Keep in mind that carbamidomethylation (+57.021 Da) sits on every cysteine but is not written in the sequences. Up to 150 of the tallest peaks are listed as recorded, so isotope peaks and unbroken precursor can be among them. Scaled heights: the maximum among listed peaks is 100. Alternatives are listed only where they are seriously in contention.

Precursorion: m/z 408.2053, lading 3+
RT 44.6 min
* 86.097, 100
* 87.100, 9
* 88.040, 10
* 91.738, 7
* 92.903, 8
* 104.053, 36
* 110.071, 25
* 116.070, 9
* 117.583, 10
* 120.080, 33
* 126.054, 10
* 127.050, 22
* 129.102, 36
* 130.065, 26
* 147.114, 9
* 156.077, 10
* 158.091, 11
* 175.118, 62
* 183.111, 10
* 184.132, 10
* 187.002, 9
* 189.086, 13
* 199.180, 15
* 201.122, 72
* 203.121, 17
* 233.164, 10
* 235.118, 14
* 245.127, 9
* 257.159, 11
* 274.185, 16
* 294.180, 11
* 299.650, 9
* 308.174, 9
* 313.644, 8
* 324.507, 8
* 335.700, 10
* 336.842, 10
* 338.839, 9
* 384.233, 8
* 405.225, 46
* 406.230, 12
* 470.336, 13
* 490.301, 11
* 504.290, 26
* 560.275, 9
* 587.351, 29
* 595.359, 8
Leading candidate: SEKGWMVMVR
Probability correct: 90%
Modified residues: none
Calculated monoisotopic mass: 1221.5998 Da
Precursor error: -4.7 ppm
Matched intensity: 29%
Bonds covered: 4 of 9
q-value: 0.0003
Order taken from the database: S1-M6
Peak assignments: y1 at 175.118 | y2 at 274.185 | y3 at 405.225 | y3(2+) at 203.121 | y4 at 504.290 | y1-NH3 at 158.091 | y2-NH3 at 257.159 | a2 at 189.086 | imm. M at 104.053 | y3 M+1 at 406.230

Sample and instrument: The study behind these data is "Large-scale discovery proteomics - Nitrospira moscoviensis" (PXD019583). The sample analysed here came from Nitrospira moscoviensis. Conditions of this sample: run type: fraction series; strain: M-1; genome: NZ_CP011801.1; material: cells; medium: NOB mineral salts medium with nitrite; setting: membrane bioreactor, steady state; extract: soluble protein fraction, high pH reversed-phase fractionated; fraction: high pH fraction 8. Protein cleavage by trypsin. Measurements were performed with Q Exactive as the instrument.